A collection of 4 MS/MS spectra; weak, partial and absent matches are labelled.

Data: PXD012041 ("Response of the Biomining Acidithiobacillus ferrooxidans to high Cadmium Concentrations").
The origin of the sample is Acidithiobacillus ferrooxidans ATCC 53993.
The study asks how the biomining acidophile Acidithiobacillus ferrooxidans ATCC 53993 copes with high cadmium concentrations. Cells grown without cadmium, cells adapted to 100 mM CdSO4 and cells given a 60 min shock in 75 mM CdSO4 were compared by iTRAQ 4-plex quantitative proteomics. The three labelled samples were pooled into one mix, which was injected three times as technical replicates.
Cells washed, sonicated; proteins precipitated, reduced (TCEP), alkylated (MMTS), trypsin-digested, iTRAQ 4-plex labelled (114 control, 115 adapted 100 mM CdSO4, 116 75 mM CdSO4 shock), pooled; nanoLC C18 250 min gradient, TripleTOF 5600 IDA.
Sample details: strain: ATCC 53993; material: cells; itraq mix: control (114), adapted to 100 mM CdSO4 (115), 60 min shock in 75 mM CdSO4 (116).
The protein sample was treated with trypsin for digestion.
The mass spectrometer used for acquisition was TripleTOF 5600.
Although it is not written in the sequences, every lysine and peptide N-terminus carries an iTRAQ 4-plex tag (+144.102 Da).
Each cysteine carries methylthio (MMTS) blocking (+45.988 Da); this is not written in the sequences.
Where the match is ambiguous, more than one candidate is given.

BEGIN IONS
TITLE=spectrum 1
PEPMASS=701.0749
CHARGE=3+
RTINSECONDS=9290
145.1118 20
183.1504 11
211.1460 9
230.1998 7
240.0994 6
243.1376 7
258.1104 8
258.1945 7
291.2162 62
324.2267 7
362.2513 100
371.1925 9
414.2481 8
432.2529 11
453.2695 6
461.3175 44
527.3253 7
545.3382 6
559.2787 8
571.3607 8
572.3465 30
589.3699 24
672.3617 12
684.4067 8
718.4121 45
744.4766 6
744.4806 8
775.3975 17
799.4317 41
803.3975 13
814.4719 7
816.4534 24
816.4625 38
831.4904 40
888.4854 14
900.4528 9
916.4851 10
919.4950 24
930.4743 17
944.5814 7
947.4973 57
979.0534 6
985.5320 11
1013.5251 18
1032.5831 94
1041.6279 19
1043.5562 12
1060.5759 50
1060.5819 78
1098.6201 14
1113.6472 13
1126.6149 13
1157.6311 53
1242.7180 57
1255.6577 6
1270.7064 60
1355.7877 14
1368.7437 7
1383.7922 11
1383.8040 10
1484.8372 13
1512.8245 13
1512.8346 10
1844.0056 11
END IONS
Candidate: ISSIRDMLPILEQVAK, almost certain
Interpreted peaks: {"a1": 230.20, "b1": 258.19, "y1": 291.22, "int. LPI": 324.23, "y2": 362.25, "b3-H2O": 414.25, "b3": 432.25, "y3": 461.32, "b4-H2O": 527.33, "b4": 545.34, "y4-H2O": 571.36, "y4-NH3": 572.35, "y4": 589.37, "b5-NH3": 684.41, "y5": 718.41, "b6-NH3": 799.43, "y6-NH3": 814.47, "b6": 816.46, "y6": 831.49, "b7-NH3": 930.47, "y7": 944.58, "b7": 947.50, "a8": 1032.58, "y8": 1041.63, "b8-NH3": 1043.56, "b8": 1060.58, "b9": 1157.63, "a10": 1242.72, "b10": 1270.71, "b11": 1383.80, "a12": 1484.84, "b12": 1512.83, "y15": 1844.01}

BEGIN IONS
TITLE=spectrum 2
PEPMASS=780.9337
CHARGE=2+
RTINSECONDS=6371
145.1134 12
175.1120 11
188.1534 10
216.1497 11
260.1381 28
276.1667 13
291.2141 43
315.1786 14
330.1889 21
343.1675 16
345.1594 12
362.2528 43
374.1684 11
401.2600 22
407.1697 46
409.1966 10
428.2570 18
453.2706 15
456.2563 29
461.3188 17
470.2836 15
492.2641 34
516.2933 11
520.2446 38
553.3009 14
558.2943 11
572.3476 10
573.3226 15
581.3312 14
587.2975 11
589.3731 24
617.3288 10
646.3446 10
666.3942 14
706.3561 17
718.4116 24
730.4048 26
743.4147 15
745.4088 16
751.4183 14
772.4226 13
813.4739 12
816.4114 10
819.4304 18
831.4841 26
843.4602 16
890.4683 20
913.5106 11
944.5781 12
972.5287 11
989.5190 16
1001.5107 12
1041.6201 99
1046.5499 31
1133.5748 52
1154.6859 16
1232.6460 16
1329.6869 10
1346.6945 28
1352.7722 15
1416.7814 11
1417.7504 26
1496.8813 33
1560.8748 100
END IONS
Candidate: DM[+15.9949]LPILEQVAK, almost certain
Interpreted peaks: {"b1": 260.14, "y1": 291.21, "y2": 362.25, "b2": 407.17, "int. PILE": 453.27, "b3-CH4SO": 456.26, "y3": 461.32, "a3": 492.26, "y4-NH3": 572.35, "int. PILEQ": 581.33, "y4": 589.37, "b5-CH4SO": 666.39, "y5": 718.41, "b5": 730.40, "precursor-NH3++": 772.42, "b6": 843.46, "y7": 944.58, "b7": 972.53}

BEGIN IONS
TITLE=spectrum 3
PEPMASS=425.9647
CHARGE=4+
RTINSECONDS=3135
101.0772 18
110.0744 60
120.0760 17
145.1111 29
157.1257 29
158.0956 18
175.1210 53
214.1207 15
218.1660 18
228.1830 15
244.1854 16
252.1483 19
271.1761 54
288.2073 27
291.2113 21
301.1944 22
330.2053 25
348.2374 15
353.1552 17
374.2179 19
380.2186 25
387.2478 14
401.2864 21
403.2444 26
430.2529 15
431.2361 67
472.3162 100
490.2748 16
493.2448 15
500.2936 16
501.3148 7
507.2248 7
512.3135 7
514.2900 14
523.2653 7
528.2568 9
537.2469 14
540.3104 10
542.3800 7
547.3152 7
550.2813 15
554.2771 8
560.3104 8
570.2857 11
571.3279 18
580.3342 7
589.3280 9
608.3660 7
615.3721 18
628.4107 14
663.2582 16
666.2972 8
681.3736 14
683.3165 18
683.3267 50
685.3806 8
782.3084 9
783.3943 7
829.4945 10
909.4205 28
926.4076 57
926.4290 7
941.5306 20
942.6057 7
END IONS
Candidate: TANHDQDM[+15.9949]GVAIIR, almost certain
Interpreted peaks: {"y1": 175.12, "a1": 218.17, "y2-NH3": 271.18, "y2": 288.21, "y3": 401.29, "a3": 403.24, "b3": 431.24, "y4": 472.32, "b4-H2O": 550.28, "y6": 628.41, "b5-NH3": 666.30, "b5": 683.33, "b7": 926.41}

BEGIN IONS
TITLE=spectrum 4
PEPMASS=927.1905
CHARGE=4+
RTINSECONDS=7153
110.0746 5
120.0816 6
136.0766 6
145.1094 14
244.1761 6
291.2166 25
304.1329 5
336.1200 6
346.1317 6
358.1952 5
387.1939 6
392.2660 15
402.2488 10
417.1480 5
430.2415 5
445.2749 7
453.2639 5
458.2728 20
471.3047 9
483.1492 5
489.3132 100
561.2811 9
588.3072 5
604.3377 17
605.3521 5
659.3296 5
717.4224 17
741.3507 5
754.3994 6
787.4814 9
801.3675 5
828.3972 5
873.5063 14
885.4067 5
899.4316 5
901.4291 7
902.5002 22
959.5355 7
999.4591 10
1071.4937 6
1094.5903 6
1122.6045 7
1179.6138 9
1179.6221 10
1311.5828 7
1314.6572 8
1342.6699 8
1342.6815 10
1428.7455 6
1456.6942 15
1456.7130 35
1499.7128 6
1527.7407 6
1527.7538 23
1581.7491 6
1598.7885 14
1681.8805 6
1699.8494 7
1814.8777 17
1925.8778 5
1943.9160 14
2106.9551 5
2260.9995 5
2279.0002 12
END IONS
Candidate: VVDGKDGYGYNAATDEYGDMFEM[+15.9949]GVIDPTK, about even; VVDGKDGYGYNAATDEYGDM[+15.9949]FEMGVIDPTK, about even
Interpreted peaks (first sequence): {"F immonium": 120.08, "Y immonium": 136.08, "tag ion": 145.11, "b1": 244.18, "y1": 291.22, "int. M[+15.9949]GV": 304.13, "int. DGY": 336.12, "y2": 392.27, "b3": 458.27, "y3-H2O": 471.30, "y3": 489.31, "y4": 604.34, "y5": 717.42, "b5": 787.48, "y7": 873.51, "b15-NH3++": 899.43, "b7": 959.54, "b8": 1122.60, "b9": 1179.62, "b10": 1342.68, "b11": 1456.71, "b12": 1527.75, "b13-NH3": 1581.75, "b13": 1598.79, "b14": 1699.85, "b15": 1814.88, "b16-H2O": 1925.88, "b16": 1943.92, "b17": 2106.96, "b19-H2O": 2261.00, "b19": 2279.00}